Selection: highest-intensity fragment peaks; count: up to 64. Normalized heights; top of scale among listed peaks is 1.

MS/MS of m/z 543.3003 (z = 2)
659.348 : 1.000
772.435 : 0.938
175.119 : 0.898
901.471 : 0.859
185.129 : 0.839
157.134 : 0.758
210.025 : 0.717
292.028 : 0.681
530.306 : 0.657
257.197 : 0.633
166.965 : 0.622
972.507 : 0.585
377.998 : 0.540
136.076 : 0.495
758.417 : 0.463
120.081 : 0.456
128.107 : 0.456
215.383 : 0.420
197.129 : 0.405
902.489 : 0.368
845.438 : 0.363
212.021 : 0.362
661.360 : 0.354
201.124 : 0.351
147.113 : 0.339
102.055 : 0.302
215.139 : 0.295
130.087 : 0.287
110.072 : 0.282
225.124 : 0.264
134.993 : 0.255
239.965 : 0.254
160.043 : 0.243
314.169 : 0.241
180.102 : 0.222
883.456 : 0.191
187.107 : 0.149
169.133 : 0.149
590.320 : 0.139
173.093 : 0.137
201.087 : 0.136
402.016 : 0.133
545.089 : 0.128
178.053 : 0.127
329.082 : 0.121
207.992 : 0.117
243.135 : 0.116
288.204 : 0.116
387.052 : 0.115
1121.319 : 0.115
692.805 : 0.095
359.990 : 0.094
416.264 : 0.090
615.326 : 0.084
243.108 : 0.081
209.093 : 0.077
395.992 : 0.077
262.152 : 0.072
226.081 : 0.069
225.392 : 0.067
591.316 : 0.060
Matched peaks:
175.119: y1
288.204: y2
416.264: y3
530.306: y4
659.348: y5
772.435: y6
901.471: y7
972.507: y8
185.129: b2
314.169: b3
883.456: y7-18
157.134: a2
102.055: immonium E
Sequences that fit:
1. LAELENQLR - 99%
PTMs: none | Elemental formula: C46H80N14O16 | Mass error: -1.5 ppm | Bond coverage: 8 of 8 | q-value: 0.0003 | Measured neutral mass: 1084.586 Da | Order not fixed by the main ion series: none

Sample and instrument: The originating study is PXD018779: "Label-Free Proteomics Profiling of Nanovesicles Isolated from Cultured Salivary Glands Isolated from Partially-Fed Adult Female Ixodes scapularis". The sample material stems from Ixodes scapularis. Experimental condition: material: salivary gland extracellular vesicles; time: partially fed adult female, 24 hours ex vivo culture; medium: L15C300 vesicle-free medium; extract: sucrose gradient vesicle fraction. Protein digestion was performed with trypsin. The instrument was Q Exactive HF.